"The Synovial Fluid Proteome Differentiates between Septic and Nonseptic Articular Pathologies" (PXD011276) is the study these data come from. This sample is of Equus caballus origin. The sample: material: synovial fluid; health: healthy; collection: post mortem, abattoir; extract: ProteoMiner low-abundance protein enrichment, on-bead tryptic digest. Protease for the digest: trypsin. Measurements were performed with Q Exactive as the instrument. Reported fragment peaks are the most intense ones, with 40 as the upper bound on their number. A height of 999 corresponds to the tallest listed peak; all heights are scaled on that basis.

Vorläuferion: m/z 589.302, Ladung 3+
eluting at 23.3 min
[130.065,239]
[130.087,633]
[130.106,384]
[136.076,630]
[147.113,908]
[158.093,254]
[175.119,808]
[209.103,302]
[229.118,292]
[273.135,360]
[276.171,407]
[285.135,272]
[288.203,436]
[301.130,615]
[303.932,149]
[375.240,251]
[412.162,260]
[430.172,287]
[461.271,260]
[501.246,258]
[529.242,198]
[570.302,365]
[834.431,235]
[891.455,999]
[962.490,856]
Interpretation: FKVEYHAGGSTQNSIK
P(correct): 90%
PTMs: none
Theoretical neutral mass: 1764.8795 Da
Bond coverage: 7 of 15
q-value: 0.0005
Annotation:
130.087 y1-NH3
136.076 imm(Y)
147.113 y1
209.103 internal HA
229.118 internal VE
273.135 internal YH-CO
276.171 b2
301.130 internal YH
375.240 b3
412.162 internal EYH-H2O
430.172 internal EYH
461.271 y4
529.242 internal VEYH
834.431 y8
891.455 y9
962.490 y10